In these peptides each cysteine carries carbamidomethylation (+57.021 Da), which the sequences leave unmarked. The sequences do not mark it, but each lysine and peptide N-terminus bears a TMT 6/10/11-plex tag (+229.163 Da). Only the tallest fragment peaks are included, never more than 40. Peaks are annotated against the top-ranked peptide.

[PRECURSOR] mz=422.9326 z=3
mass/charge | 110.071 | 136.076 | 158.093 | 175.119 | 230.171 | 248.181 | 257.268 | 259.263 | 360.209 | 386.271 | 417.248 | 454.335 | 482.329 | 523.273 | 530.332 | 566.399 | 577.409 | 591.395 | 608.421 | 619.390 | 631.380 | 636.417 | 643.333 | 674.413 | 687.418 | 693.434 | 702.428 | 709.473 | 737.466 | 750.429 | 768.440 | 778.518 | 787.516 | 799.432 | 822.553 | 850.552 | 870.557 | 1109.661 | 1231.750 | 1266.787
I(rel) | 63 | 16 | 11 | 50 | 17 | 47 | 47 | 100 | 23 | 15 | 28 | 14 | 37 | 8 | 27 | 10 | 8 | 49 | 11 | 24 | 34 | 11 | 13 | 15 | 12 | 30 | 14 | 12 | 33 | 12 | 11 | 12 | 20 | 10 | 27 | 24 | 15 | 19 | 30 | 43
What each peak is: {"immonium H": 110.071, "y1-NH3": 158.093, "y1": 175.119, "intact tag": 230.171, "b1": 386.271, "y3": 417.248, "b2-NH3": 482.329, "y4": 530.332, "a3": 608.421, "b3-NH3": 619.390, "y5": 631.380, "b3": 636.417, "a4": 709.473, "b4": 737.466, "y6-H2O": 750.429, "y6": 768.440, "a5": 822.553, "b5": 850.552, "prec": 1266.787}
Best match: RLHTILER (99%)
PTMs: only the fixed ones
Monoisotopic mass: 1265.7771 Da
Precursor mass error: -0.9 ppm
Bond coverage: 6 of 7
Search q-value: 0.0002
Source protein: ATP-dependent protease ATPase subunit ClpY (clpY, P39778)
Organism: Bacillus subtilis
Observed mass: 1265.776 Da
Residues whose order the peaks leave open: L6-E7

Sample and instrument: Sample origin: Bacillus subtilis PY79. Recorded for this sample: strain: PY79; material: mature spores; extract: high pH reversed-phase peptide fraction; fraction: 7. Protease used: trypsin. For these measurements the instrument was Orbitrap Fusion.